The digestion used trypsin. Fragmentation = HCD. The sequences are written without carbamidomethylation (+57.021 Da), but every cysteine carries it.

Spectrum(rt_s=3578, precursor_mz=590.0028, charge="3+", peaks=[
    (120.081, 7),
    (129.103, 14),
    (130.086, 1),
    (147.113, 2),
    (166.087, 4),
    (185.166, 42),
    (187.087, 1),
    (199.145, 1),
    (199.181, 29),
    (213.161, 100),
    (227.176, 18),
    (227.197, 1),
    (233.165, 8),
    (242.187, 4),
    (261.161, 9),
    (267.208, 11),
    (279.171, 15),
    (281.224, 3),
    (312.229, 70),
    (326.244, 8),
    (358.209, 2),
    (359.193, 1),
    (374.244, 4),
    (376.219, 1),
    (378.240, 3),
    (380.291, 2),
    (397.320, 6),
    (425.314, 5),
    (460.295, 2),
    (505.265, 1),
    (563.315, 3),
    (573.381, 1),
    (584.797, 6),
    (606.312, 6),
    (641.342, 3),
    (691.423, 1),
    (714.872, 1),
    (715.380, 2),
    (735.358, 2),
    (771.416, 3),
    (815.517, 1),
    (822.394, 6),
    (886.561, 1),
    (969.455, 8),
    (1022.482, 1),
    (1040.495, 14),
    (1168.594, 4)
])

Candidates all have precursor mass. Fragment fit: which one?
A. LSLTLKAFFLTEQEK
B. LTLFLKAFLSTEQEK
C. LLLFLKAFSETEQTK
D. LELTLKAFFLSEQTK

Answer: C

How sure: very strong, 99%
Annotation: a2 at 199.181, b2 at 227.176, y9 at 1040.495, y1-H2O at 129.103, y8 at 969.455, immonium F at 120.081, y7 at 822.394, y5 at 606.312, y10^2+ at 584.797, int LLF at 374.244, y10 at 1168.594, y13^2+ at 771.416, y11^2+ at 641.342, y3-H2O at 358.209, y1 at 147.113, int FLKA at 460.295, y6 at 735.358, y12^2+ at 714.872, y9-H2O at 1022.482, y4 at 505.265, y1-NH3 at 130.086, y3-NH3 at 359.193, y3 at 376.219